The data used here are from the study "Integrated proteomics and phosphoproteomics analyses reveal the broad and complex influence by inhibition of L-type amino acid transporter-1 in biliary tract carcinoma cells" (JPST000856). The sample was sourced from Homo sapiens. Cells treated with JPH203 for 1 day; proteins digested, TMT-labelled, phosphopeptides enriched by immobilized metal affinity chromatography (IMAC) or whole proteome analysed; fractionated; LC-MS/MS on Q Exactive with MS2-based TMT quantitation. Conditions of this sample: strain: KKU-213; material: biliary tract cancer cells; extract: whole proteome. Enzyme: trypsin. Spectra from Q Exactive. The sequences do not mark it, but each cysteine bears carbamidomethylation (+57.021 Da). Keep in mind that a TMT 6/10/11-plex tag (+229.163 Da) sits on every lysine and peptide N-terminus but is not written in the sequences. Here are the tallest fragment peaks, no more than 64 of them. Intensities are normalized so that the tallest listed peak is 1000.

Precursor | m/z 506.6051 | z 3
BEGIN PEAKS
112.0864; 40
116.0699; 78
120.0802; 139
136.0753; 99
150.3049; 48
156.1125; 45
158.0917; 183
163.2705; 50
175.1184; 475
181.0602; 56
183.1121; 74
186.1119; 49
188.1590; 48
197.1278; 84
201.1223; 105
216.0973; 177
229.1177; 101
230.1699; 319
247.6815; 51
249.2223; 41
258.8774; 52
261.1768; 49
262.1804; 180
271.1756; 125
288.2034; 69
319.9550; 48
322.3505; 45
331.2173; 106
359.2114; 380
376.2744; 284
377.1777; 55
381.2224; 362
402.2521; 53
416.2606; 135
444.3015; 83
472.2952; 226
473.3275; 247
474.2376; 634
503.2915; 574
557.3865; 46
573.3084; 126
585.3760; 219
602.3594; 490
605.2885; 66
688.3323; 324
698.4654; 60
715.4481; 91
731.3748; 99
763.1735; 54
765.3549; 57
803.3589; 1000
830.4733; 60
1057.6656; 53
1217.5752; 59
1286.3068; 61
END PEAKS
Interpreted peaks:
175.1184,y1
288.2034,y2
416.2606,y3
503.2915,y4
602.3594,y5
715.4481,y6
830.4733,y7
359.2114,b1
474.2376,b2
573.3084,b3
688.3323,b4
803.3589,b5
158.0917,y1-NH3
271.1756,y2-NH3
331.2173,a1
201.1223,int(DL-CO)
216.0973,int(SQ)
229.1177,int(DL)
112.0864,immonium R-NH3
230.1699,intact tag
Peptide: EDVDDLVSQLR (99%)
Chemical formula: C61[13C]4H109N16[15N]O24; Calculated mass: 1516.7936 Da; Precursor error: -0.1 ppm; Intensity explained: 62%; Protein: Nucleoprotein TPR (TPR, P12270); Residues: 932-942; Protein's organism: Homo sapiens; Measured neutral mass: 1516.793 Da; Residues whose order the peaks leave open: none